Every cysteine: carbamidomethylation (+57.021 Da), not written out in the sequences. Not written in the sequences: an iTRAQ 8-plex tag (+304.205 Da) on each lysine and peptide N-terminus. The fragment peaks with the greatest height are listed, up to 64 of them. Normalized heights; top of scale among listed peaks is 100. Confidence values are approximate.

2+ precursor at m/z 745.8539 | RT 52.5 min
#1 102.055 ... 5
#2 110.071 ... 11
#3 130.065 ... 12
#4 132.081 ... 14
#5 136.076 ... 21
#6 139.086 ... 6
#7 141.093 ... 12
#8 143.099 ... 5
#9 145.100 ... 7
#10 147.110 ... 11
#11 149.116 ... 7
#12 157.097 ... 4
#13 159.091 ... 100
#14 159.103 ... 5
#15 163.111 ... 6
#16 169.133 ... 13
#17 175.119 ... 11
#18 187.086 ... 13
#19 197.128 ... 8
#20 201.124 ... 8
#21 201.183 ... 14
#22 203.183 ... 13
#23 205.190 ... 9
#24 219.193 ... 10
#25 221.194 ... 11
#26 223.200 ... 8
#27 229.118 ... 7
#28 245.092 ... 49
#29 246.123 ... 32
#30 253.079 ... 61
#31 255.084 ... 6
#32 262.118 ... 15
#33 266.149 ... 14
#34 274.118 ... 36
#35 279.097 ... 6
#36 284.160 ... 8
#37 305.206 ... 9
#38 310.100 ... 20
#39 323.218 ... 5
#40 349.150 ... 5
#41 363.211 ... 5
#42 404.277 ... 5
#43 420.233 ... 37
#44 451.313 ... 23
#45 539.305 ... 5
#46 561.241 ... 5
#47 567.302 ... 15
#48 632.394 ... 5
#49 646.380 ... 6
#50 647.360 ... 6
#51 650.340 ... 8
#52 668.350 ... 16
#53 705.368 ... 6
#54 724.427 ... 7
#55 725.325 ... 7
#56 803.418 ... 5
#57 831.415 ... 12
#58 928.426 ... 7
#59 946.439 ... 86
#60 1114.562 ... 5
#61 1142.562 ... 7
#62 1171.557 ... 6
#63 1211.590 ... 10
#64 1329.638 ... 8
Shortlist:
1) DFTYDPVSWG: 0.99
Calculated monoisotopic mass: 1489.7032 Da; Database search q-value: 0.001; Organism: Penaeus vannamei; Measured neutral mass: 1489.693 Da; Cleavage: one end was not made by the enzyme; Residues the ladder does not order: P6-V7, W9-G10
Matched peaks: {"136.076": "imm Y", "159.091": "imm W", "262.118": "y2+", "266.149": "internal-PVS-H2O", "284.160": "internal-PVS", "349.150": "y3+", "420.233": "b1+", "539.305": "a2+", "567.302": "b2+", "650.340": "b3-H2O+", "668.350": "b3+", "803.418": "a4+", "831.415": "b4+", "928.426": "b5-H2O+", "946.439": "b5+", "1114.562": "a7+", "1142.562": "b7+", "1211.590": "b8-H2O+"}

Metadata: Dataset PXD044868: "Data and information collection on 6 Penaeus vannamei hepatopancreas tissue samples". organism=Penaeus vannamei. Conditions of this sample: material: hepatopancreas; treatment: white spot syndrome virus infection; time: 12 h post infection. Digestion was done with trypsin. The experiment used Q Exactive HF as its mass spectrometer.